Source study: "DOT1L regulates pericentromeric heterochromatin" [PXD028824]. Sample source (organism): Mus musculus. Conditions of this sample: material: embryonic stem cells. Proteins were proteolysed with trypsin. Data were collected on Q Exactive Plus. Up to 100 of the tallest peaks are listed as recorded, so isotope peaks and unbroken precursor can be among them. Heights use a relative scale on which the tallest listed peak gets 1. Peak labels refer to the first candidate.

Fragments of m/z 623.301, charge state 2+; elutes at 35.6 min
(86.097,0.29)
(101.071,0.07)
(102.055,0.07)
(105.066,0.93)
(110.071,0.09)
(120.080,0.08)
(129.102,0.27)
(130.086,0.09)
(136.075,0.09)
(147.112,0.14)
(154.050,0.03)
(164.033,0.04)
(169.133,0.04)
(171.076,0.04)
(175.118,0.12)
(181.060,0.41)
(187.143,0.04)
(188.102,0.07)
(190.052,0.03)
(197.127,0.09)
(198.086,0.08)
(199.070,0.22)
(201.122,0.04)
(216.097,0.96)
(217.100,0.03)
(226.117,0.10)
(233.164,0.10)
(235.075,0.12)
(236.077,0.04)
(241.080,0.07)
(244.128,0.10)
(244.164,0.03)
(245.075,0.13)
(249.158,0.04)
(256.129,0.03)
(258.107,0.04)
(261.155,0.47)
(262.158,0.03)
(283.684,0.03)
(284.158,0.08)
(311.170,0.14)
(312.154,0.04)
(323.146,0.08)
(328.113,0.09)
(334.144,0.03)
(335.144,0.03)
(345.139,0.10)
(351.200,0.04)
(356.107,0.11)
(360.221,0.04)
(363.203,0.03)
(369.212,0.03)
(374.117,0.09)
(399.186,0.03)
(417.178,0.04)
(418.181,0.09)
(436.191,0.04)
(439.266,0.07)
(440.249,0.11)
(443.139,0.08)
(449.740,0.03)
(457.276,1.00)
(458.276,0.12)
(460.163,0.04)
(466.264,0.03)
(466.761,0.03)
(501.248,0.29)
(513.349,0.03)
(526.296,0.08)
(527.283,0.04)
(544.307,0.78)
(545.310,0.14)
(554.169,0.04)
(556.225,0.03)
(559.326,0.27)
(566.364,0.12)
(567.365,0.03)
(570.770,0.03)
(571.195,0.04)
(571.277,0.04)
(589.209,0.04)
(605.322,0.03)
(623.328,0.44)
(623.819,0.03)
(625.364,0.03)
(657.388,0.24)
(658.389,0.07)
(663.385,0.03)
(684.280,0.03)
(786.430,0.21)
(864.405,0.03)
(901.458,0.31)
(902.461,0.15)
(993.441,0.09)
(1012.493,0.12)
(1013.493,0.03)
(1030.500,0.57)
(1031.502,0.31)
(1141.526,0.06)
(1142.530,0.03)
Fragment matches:
* 147.112 = y1+
* 261.155 = y2+
* 360.221 = y3+
* 457.276 = y4+
* 544.307 = y5+
* 657.388 = y6+
* 786.430 = y7+
* 901.458 = y8+
* 1030.500 = y9+
* 216.097 = b2+
* 345.139 = b3+
* 460.163 = b4+
* 589.209 = b5+
* 129.102 = y1-H2O+
* 130.086 = y1-NH3+
* 244.128 = y2-NH3+
* 439.266 = y4-H2O+
* 440.249 = y4-NH3+
* 526.296 = y5-H2O+
* 527.283 = y5-NH3+
* 1012.493 = y9-H2O+
* 1141.526 = y10-NH3+
* 198.086 = b2-H2O+
* 199.070 = b2-NH3+
* 328.113 = b3-NH3+
* 443.139 = b4-NH3+
* 571.195 = b5-H2O+
* 684.280 = b6-H2O+
* 188.102 = a2+
* 169.133 = int(PV-CO)
* 197.127 = int(PV)
* 201.122 = int(IS)
* 245.075 = int(ED)
* 258.107 = int(QE)
* 284.158 = int(SPV)
* 311.170 = int(PVN)
* 356.107 = int(EDE-H2O)
* 374.117 = int(EDE)
* 86.097 = L/I immonium
* 101.071 = Q immonium
* 102.055 = E immonium
* 217.100 = b2+ isotope
* 262.158 = y2+ isotope
* 458.276 = y4+ isotope
* 545.310 = y5+ isotope
* 658.389 = y6+ isotope
* 902.461 = y8+ isotope
* 1013.493 = y9-H2O+ isotope
* 1031.502 = y9+ isotope
* 1142.530 = y10-NH3+ isotope
Suggested sequence: SQEDEISPVNK
ID confidence: 0.99
PTMs: none
Chemical formula: C51H84N14O22
Calculated mass: 1244.5885 Da
Cleavages seen: 9 of 10
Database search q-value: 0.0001
Protein match: Telomere-associated protein RIF1 (Rif1, Q6PR54)
Measured neutral mass: 1244.587 Da